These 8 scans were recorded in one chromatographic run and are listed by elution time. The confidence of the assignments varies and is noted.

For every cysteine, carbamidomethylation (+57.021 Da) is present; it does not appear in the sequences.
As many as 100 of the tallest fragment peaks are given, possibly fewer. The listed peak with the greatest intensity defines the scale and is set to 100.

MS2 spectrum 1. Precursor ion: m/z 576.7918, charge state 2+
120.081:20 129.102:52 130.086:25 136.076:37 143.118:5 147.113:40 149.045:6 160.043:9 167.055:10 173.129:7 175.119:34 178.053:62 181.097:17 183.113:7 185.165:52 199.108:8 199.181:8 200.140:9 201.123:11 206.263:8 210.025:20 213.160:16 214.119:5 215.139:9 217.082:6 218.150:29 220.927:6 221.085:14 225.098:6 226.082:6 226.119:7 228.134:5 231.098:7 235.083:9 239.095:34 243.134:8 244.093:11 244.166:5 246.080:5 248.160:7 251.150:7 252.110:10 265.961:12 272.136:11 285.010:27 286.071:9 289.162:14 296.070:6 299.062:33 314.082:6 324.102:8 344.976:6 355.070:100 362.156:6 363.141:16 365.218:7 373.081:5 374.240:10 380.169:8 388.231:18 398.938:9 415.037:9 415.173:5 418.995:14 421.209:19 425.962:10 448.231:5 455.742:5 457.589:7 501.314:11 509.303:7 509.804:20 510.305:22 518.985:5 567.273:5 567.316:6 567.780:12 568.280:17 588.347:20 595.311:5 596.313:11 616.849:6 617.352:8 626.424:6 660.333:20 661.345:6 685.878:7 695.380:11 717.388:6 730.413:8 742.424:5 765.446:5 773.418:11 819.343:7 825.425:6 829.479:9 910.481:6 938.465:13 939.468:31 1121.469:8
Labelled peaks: 147.113 is y1 +K, 218.150 is y2 +A, 374.240 is y4 +GV, 660.333 is y7 +GND, 773.418 is y8 +L, 910.481 is y9 +H, 455.742 is y9^2+, 380.169 is b3 +QNH, 129.102 is y1-H2O, 130.086 is y1-NH3, 200.140 is y2-H2O, 201.123 is y2-NH3, 225.098 is b2-H2O, 226.082 is b2-NH3, 362.156 is b3-H2O, 363.141 is b3-NH3, 819.343 is b8-NH3, 568.280 is prec-NH3^2+
Possible identities:
* QNHLGNDGVAK - 99%
Protein's organism: Homo sapiens | Stretches of unproven order: Q1-N2, G5-D7, G8-V9

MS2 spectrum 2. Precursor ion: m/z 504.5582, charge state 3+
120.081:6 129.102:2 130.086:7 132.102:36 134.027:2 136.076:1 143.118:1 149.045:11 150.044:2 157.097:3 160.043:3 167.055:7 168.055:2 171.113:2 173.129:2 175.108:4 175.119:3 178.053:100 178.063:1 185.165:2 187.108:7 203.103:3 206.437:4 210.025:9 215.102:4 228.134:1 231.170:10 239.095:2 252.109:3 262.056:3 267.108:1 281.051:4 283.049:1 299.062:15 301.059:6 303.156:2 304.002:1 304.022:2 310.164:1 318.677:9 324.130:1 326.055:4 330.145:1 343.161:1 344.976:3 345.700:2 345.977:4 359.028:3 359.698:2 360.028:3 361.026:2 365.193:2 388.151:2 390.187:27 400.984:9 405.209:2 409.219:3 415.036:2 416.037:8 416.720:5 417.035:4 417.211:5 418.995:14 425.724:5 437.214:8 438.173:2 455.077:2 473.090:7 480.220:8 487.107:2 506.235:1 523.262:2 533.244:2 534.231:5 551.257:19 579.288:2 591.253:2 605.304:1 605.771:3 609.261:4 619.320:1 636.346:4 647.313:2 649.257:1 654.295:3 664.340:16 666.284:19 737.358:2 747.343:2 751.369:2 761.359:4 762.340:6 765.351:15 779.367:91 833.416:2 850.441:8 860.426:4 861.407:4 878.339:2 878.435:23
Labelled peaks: none made
Possible identities: none found

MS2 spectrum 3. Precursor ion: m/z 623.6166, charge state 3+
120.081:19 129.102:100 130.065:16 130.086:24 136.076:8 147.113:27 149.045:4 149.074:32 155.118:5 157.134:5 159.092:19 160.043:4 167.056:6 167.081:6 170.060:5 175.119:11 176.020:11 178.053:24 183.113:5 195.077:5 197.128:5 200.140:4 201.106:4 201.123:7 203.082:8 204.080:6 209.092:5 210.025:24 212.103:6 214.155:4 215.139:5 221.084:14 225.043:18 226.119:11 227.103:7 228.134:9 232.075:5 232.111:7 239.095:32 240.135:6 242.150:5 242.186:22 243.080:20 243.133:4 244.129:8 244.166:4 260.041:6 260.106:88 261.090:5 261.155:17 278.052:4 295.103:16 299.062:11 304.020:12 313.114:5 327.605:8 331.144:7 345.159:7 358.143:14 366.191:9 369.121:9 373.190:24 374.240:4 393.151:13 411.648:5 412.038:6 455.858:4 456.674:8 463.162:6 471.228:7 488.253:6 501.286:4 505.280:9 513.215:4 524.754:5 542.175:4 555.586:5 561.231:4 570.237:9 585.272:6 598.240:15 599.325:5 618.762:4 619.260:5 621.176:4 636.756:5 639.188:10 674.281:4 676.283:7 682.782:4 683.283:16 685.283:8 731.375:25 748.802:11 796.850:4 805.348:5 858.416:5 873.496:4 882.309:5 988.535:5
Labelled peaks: none made
Possible identities: no peptide assigned

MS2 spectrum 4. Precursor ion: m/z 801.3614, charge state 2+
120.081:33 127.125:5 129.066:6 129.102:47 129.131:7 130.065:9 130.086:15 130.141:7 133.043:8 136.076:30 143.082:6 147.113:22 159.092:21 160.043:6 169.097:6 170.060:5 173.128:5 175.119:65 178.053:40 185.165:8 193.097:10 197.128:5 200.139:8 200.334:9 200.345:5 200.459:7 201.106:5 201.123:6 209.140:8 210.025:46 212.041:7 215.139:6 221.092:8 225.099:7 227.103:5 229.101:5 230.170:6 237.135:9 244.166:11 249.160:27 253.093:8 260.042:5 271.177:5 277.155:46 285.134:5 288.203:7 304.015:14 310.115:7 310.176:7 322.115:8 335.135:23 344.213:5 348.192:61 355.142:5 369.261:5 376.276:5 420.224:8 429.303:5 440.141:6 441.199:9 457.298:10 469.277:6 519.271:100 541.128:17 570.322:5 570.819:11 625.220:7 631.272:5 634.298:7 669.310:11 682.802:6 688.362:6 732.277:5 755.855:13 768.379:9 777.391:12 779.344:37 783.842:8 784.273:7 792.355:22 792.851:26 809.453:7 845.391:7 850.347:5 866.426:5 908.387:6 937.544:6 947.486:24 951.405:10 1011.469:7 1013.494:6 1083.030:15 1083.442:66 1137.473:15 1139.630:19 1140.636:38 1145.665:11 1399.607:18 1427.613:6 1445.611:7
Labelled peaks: 175.119 is y1 +R, 288.203 is y2 +L, 519.271 is y4 +AC, 221.092 is b2 +GY, 335.135 is b3 +N, 634.298 is b5 +IW, 1083.442 is b10, 1427.613 is b13 +ACL, 271.177 is y2-NH3, 850.347 is y8-NH3, 951.405 is y9-NH3, 682.802 is y12-NH3^2+, 193.097 is a2, 1399.607 is a13, 792.851 is prec-NH3^2+, 133.043 is Imm-C(cam), 136.076 is Imm-Y, 159.092 is Imm-W
Possible identities:
* GYNIWTGGPDACLR + a sodium ion in place of a proton (+21.982 Da) (site open) - 90%
Protein's organism: Homo sapiens

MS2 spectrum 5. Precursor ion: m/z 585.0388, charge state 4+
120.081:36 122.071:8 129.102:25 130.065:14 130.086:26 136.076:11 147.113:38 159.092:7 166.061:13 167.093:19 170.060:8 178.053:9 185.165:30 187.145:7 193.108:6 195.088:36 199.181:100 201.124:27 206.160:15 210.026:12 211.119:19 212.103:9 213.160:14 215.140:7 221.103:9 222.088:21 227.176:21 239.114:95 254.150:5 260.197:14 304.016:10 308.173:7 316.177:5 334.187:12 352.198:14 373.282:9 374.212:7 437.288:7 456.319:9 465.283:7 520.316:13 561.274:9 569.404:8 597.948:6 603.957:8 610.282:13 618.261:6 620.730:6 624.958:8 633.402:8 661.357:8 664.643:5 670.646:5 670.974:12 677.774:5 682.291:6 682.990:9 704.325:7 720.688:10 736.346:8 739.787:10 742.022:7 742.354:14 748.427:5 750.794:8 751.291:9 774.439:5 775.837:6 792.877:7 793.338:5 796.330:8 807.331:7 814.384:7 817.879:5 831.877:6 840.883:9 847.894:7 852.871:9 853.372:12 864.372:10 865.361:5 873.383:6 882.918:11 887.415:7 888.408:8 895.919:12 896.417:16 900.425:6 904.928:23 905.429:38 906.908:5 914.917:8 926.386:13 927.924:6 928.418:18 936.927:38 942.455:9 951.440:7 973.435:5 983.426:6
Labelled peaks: 147.113 is y1 +K, 260.197 is y2 +I, 373.282 is y3 +L, 187.145 is y3^2+, 520.316 is y4 +M[Oxidation], 633.402 is y5 +I, 900.425 is y7 +ND[Cation:K], 888.408 is y15^2+, 936.927 is y16^2+ +P, 670.646 is y17^3+ +H, 704.325 is y18^3+ +T, 742.022 is y19^3+ +I, 227.176 is b2 +II, 465.283 is b4 +TH, 852.871 is b15^2+, 129.102 is y1-H2O, 130.086 is y1-NH3, 456.319 is y4-CH4SO, 569.404 is y5-CH4SO, 927.924 is y16-H2O^2+, 928.418 is y16-NH3^2+, 199.181 is a2, 437.288 is a4, 334.187 is ITH-H2O internal, 352.198 is ITH internal, 374.212 is IM[Oxidation]L internal, 120.081 is Imm-F, 670.974 is y17^3+ iso1, 742.354 is y19^3+ iso1, 853.372 is b15^2+ iso1
Possible identities:
* IITHPNFNGNTLDNDIM[Oxidation]LIK with a potassium ion in place of a proton (+37.956 Da); the site is not settled - 90%
Protein's organism: Sus scrofa

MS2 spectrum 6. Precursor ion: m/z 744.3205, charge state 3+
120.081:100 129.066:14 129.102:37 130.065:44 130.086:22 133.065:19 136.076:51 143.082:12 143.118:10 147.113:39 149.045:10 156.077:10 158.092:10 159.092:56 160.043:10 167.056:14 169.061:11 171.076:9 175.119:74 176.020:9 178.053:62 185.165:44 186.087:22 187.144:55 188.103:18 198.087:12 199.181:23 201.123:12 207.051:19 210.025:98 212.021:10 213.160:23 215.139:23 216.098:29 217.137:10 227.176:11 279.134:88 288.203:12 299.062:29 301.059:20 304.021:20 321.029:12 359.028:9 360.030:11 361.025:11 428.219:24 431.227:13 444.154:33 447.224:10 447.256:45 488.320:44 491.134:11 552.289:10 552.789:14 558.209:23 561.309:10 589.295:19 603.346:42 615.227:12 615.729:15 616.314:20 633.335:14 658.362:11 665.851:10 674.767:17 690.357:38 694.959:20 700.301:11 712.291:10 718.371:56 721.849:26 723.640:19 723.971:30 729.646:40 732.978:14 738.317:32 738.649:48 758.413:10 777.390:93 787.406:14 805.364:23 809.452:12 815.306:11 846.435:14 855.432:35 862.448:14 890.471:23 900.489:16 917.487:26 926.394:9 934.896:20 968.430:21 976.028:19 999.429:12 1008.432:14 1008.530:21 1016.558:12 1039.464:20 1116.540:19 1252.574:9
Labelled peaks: 175.119 is y1 +R, 288.203 is y2 +L, 488.320 is y4 +VT, 603.346 is y5 +D, 718.371 is y6 +D, 855.432 is y7 +H, 428.219 is y7^2+, 1116.540 is y9 +NF, 934.896 is y15^2+, 1008.432 is y16^2+ +F, 216.098 is b2 +NT, 158.092 is y1-NH3, 999.429 is y16-H2O^2+, 198.087 is b2-H2O, 188.103 is a2, 738.317 is prec-H2O^3+, 738.649 is prec-NH3^3+, 120.081 is Imm-F, 159.092 is Imm-W
Possible identities:
* NTFWQGDIDNFHDDVTLR with a calcium ion in place of two protons (+37.947 Da); the site is not settled - 90%
Protein's organism: Homo sapiens

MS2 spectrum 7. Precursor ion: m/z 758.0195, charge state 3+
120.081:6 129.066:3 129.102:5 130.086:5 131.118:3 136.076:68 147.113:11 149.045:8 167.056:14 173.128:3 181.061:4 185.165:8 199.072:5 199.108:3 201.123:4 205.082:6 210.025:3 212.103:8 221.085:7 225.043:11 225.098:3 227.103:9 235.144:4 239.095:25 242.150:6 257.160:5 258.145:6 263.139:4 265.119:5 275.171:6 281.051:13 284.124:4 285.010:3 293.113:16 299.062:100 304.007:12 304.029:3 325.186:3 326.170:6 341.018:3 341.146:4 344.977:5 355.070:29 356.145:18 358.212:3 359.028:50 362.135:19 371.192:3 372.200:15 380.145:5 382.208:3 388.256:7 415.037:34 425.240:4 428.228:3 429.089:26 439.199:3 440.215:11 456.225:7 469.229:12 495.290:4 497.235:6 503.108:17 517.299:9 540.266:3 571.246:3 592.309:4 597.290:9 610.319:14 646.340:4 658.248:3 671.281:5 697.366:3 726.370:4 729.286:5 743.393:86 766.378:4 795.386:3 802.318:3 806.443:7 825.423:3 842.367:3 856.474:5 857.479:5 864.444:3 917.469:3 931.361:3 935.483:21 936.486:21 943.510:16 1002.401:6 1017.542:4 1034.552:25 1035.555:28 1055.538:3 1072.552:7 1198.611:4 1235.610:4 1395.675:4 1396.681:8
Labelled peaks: 205.082 is y2 +DA, 671.281 is b6, 802.318 is b7 +M, 931.361 is b8 +E, 1002.401 is b9 +A, 571.246 is y5-H2O, 120.081 is Imm-F
Possible identities:
* ICPQDGMEAIPNPFIQQQDA - 55%

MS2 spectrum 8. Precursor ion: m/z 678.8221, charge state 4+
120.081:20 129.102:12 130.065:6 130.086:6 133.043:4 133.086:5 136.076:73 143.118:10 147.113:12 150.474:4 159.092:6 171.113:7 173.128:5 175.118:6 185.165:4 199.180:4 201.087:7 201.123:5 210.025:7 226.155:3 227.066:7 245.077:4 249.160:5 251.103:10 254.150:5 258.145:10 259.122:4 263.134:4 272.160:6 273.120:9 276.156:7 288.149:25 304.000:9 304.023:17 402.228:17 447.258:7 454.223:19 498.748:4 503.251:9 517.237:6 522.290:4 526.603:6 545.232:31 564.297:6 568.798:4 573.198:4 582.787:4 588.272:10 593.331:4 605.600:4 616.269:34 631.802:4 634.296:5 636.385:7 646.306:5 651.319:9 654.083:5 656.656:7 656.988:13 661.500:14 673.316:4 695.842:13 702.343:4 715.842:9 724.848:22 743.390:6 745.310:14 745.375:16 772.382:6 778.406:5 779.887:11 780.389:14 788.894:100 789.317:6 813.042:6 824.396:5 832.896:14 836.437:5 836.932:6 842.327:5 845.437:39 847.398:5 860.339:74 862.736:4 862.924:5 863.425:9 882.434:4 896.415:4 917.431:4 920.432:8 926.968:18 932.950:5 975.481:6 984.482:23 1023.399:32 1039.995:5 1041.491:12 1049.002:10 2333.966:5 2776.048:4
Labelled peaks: none made
Possible identities: unknown

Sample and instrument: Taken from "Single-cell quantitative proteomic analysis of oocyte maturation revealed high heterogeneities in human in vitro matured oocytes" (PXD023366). This sample is of Homo sapiens origin. Sample details: material: oocyte (single cell); time: germinal vesicle stage; treatment: none (immature). Protease: trypsin. Fragmentation was carried out by HCD, with Q Exactive HF as the instrument.